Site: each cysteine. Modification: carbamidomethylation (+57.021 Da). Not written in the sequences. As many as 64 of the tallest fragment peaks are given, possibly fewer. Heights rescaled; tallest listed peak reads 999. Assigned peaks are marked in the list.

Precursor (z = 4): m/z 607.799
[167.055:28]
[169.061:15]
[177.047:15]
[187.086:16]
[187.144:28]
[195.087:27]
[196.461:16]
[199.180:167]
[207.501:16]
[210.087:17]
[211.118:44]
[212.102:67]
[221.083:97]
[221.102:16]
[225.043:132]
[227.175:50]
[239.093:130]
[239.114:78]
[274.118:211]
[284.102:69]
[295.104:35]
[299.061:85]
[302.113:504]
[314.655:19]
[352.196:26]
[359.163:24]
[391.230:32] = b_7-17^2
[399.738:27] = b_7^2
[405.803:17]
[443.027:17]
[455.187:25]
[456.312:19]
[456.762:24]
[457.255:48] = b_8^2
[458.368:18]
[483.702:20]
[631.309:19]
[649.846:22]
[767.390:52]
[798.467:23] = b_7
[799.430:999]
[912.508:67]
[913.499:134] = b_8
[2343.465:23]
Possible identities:
#1 IKNISLEDYTYLTQCLQYY	0.60
Observed mass: 2427.167 Da

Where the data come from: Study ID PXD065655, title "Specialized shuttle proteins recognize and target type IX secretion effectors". Taxonomy: Flavobacterium johnsoniae. Recorded for this sample: strain: CJ1827 (streptomycin-resistant derivative of ATCC 17061); material: cell lysate; medium: Casitone Yeast Extract (CYE); extract: anti-GFP co-immunoprecipitation after DSSO cross-linking. Protein digestion was performed with trypsin. Acquired on Q Exactive Plus. These are deconvoluted peaks, so an ion of higher charge, the precursor included, can appear at its 1+ m/z.